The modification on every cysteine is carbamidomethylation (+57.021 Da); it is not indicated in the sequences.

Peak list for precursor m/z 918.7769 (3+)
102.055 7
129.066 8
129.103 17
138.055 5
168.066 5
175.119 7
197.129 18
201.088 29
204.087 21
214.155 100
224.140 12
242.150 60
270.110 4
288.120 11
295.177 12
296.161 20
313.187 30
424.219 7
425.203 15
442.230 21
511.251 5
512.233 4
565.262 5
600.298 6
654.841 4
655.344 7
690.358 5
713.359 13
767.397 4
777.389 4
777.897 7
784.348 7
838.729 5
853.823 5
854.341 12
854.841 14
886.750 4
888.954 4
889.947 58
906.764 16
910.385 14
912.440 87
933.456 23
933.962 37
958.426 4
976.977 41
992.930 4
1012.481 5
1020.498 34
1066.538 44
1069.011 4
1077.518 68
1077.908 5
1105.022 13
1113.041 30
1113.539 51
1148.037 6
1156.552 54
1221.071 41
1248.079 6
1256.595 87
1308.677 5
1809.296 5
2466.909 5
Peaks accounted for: 175.119 y(1) +R, 767.397 y(7), 1066.538 y(10) +PAM, 1308.677 y(13) +GGK, 654.841 y(13)²⁺, 690.358 y(14)²⁺ +A, 777.389 y(16)²⁺ +SS, 889.947 y(18)²⁺ +PQ, 933.456 y(19)²⁺ +S, 976.977 y(20)²⁺ +S, 1020.498 y(21)²⁺ +S, 1077.518 y(22)²⁺ +N, 1113.041 y(23)²⁺ +A, 1156.552 y(24)²⁺ +S, 1221.071 y(25)²⁺ +E, 1256.595 y(26)²⁺ +A, 242.150 b(2) +QI, 313.187 b(3) +A, 442.230 b(4) +E, 600.298 b(6) +SA, 1069.011 y(22)-NH3²⁺, 1148.037 y(24)-NH3²⁺, 1248.079 y(26)-NH3²⁺, 224.140 b(2)-H2O, 295.177 b(3)-H2O, 296.161 b(3)-NH3, 424.219 b(4)-H2O, 425.203 b(4)-NH3, 511.251 b(5)-H2O, 512.233 b(5)-NH3, 784.348 b(8)-NH3, 214.155 a(2), 912.440 parent-H2O³⁺, 129.066 int AG, 201.088 int AE, 270.110 int AES-H2O, 288.120 int AES, 102.055 E immonium, 655.344 y(13)²⁺ M+1, 777.897 y(16)²⁺ M+1, 933.962 y(19)²⁺ M+1, 1113.539 y(23)²⁺ M+1
Best hit: QIAESANSSSPQSSAGGKPAMSYASALR with an M+1 precursor
Confidence: 0.90
Runners-up: none
Formula: C113H185N35O43S
Theoretical neutral mass: 2752.3086 Da
Explained intensity: 84%
Protein: Probable helicase with zinc finger domain (HELZ, P42694)
Protein positions: 1874-1901
Order not shown by the fragments: Q1-I2, P11-Q12, G16-K18, P19-M21, S22-L27

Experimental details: Species sampled: Homo sapiens. Sample conditions: material: cells; strain: 143B.TK- and its rho0 derivative (mixed); method: SILAC labelling, Q Exactive; silac mix: rho0 cells versus parental 143B.TK- cells. Protease used: trypsin. Fragmentation: HCD.